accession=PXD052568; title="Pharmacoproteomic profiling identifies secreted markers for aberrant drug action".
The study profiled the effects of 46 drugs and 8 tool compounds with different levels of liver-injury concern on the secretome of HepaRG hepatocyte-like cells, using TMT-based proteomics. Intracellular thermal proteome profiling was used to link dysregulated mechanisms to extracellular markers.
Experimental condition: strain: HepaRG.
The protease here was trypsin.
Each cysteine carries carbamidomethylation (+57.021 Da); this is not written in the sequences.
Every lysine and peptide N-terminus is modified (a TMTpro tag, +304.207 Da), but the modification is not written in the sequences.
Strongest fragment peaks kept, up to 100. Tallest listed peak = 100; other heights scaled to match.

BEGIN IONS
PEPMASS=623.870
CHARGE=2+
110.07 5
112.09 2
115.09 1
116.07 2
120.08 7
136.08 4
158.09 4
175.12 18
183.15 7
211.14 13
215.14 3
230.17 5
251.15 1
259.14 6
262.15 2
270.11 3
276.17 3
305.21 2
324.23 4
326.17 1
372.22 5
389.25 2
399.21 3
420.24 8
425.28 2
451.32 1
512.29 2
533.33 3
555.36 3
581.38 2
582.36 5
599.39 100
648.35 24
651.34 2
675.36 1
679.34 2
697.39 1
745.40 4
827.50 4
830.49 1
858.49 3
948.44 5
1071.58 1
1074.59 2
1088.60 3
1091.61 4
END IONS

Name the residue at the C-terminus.
R, arginine.

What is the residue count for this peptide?
8 residues.

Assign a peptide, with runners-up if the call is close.
DIDPIITR
Certainty: 99%

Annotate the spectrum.
112.09 [imm. R-NH3], 158.09 [y1-NH3], 175.12 [y1], 183.15 [internal PI-CO], 211.14 [internal PI], 215.14 [internal IT], 259.14 [y2-NH3], 276.17 [y2], 305.21 [tag ion], 324.23 [internal PII], 326.17 [internal IDP], 372.22 [y3-NH3], 389.25 [y3], 420.24 [b1], 425.28 [internal PIIT], 533.33 [b2], 581.38 [y5-H2O], 582.36 [y5-NH3], 599.39 [y5], 648.35 [b3], 697.39 [y6-NH3], 745.40 [b4], 827.50 [y7], 830.49 [a5], 858.49 [b5]

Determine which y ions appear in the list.
y1, y2, y3, y5 and y7.

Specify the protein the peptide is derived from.
Integrator complex subunit 2 (INTS2, Q9H0H0), residues 1142 to 1149.

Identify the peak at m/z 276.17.
m/z 276.17 is assigned as y2, that is, the last 2 residues (TR), charge 1+.